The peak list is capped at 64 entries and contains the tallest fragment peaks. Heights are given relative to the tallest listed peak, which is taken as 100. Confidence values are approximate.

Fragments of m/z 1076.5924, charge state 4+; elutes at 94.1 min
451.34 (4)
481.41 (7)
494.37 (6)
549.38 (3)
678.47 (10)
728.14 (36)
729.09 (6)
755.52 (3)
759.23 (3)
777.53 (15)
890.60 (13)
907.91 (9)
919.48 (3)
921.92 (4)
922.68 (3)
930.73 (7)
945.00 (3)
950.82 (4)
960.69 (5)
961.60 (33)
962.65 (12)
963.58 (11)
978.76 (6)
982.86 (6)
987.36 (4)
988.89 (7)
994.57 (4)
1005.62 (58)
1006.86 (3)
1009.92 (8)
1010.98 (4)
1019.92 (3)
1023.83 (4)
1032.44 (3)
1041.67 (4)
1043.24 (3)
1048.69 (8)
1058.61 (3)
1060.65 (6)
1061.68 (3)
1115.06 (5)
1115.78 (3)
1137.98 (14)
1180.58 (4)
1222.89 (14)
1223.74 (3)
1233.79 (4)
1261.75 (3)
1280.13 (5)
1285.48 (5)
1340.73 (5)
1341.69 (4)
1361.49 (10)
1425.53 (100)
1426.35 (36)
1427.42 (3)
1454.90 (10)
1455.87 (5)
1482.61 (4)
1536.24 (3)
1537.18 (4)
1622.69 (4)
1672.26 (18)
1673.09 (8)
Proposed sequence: (tmtpro)-SIQFVDWC(cam)PTGFK(tmtpro)VGINYQPPTVVPGGDLAK(tmtpro) (prob. 90%)
Modifications: a TMTpro tag on the N-terminus, carbamidomethylation on C8, a TMTpro tag on K13 and a TMTpro tag on K31
Elemental formula: C181[13C]21H311N41[15N]6O53S
Intensity explained: 50%
Bond coverage: 11 of 30
Measured neutral mass: 4302.340 Da
Residues whose order the peaks leave open: S1-D6, P9-V14, N17-Y18, P20-V23, P25-A30
Explained peaks: 451.34 (y1), 481.41 (y7++), 728.14 (y12++), 930.73 (y15++), 961.60 (y7), 962.65 (y7 13C), 987.36 (y16++), 994.57 (b6), 1060.65 (y8), 1061.68 (y8 13C), 1137.98 (b14++), 1180.58 (b7), 1222.89 (b16++), 1340.73 (b8), 1341.69 (b8 13C), 1361.49 (b18++), 1425.53 (b19++), 1454.90 (y12), 1455.87 (y12 13C), 1482.61 (y23++), 1672.26 (b24++)

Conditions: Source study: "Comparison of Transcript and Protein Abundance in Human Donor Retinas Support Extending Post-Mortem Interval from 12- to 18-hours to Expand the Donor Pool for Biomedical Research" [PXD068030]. This sample is of Homo sapiens origin. The sample: material: retina (macular punch inferior to fovea); mixed in multiplex: post-mortem interval 12 h and 18 h, 7 donors; fraction: high pH fraction 40% acetonitrile. enzyme=trypsin. Fragmentation was carried out by CID, with Orbitrap Eclipse as the instrument. Fragment tolerance: 0.5 m/z.